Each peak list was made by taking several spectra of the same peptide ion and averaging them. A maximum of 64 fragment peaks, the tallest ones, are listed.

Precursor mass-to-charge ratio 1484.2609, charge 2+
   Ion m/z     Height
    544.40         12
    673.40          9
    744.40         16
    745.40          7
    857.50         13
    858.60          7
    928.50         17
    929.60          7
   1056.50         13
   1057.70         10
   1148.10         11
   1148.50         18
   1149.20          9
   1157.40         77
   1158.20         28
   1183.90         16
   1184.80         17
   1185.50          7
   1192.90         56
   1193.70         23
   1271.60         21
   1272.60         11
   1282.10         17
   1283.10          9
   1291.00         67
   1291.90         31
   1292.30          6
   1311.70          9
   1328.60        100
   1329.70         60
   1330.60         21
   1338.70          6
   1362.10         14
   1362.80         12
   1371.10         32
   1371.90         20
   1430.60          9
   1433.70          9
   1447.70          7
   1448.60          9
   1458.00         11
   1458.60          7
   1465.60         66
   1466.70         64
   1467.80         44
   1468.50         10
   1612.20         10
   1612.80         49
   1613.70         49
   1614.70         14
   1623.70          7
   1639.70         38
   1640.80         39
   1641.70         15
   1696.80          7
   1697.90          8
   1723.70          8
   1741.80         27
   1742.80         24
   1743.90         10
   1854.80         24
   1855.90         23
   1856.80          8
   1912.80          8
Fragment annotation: {"y12": 1328.60, "y20++": 1157.40, "y23++": 1291.00, "y13": 1465.60, "y13 M+1": 1466.70, "y12 M+1": 1329.70, "y21++": 1192.90, "y14": 1612.80, "y14 M+1": 1613.70, "b14 M+1": 1640.80, "b14": 1639.70, "y24++": 1371.10, "y15": 1741.80, "y15 M+1": 1742.80, "y16": 1854.80, "y16 M+1": 1855.90, "y11": 1271.60, "y8": 928.50, "y10": 1184.80, "y6": 744.40, "y9": 1056.50, "y7": 857.50, "y4": 544.40, "b21++ or y20-H2O++": 1148.10, "y11 M+1": 1272.60, "y9 M+1": 1057.70, "y5": 673.40, "y12-NH3": 1311.70, "y13-NH3": 1448.60, "b15 M+1": 1697.90, "y15-H2O": 1723.70, "y13-H2O": 1447.70, "b15": 1696.80, "y8 M+1": 929.60, "y7 M+1": 858.60, "y6 M+1": 745.40, "b12-NH3": 1338.70}
Sequence: LNC(+57.02)PVAPTLFLEFHGSQQALAEQLQR
Match probability: 0.99
Calculated mass: 2966.5073 Da
Matched intensity: 72%
Bonds covered: 17 of 25

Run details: The sample derives from Rattus norvegicus. Dissociation method: CID. Fragment m/z values are accurate only to about 0.5.